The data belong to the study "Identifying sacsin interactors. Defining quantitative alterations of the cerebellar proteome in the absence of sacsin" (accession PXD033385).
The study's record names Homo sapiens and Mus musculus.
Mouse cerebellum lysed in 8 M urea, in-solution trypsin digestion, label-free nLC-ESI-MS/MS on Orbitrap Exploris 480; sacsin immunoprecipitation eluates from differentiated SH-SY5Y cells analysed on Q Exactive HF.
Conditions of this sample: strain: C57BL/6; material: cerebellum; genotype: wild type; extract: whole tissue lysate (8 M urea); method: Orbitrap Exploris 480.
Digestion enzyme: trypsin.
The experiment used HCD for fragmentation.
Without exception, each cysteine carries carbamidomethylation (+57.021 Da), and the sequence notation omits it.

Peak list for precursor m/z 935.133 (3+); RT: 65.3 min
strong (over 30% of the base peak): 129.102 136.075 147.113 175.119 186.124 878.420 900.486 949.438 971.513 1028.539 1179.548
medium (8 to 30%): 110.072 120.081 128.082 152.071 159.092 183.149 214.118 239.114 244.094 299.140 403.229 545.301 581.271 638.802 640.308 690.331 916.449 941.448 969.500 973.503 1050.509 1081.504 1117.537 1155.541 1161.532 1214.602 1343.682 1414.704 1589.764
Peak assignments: {"110.07": "immonium H", "129.10": "y1-H2O", "147.11": "y1", "159.09": "immonium W", "239.11": "b2", "403.23": "y4", "545.30": "y6", "581.27": "b10-H2O++", "638.80": "b11++", "640.31": "internal PEWQV", "878.42": "b7", "900.49": "y9", "949.44": "b8", "1028.54": "y10", "1050.51": "b9", "1161.53": "b10-H2O", "1179.55": "b10", "1343.68": "y12", "1414.70": "y13", "1589.76": "b14"}
Peptide candidates:
1) THPEWQVATEPIAEWQNIQAAGAQK	secure, 99%
Formula: C125H187N35O39 | Bond coverage: 14 of 24 | Taxon: Mus musculus | Precursor neutral mass: 2802.377 Da | Order not fixed by the main ion series: T1-H2, P3-V7, N17-Q19, G22-Q24